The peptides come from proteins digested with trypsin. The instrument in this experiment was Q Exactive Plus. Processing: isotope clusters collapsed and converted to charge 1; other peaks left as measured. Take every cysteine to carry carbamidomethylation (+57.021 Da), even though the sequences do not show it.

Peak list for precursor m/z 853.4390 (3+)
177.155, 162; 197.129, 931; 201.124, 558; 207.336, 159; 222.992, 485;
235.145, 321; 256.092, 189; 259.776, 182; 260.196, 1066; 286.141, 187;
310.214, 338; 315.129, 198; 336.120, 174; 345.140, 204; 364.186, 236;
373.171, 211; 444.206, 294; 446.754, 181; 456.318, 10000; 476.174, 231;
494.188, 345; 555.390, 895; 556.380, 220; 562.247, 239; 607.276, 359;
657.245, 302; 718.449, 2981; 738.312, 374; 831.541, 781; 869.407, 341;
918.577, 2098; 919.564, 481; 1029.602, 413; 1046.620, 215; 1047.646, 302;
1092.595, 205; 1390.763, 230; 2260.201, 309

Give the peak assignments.
197.129 is int. VP, 201.124 is b2, 260.196 is y2, 286.141 is int. VEG, 310.214 is int. PVL, 315.129 is int. DAQ, 336.120 is int. GDY, 345.140 is int. GTDA, 364.186 is int. SLY, 373.171 is b4, 456.318 is y4, 555.390 is y5, 607.276 is b6, 718.449 is y6, 831.541 is y7, 869.407 is b8, 918.577 is y8, 1029.602 is y9-NH3, 1046.620 is y9, 1390.763 is y13

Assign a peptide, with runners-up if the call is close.
- LSGDYAYVEGIGTDAQSLYVPVLK | 0.99

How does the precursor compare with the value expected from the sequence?
The theoretical m/z is 853.4390, which gives an error of 0.0 ppm.

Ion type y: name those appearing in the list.
y2, y4, y5, y6, y7, y8, y9 and y13.

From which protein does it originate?
Uncharacterized protein (NVIE_002310, A0A060HMM3), residues 75 to 98.

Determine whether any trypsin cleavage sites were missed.
There are none.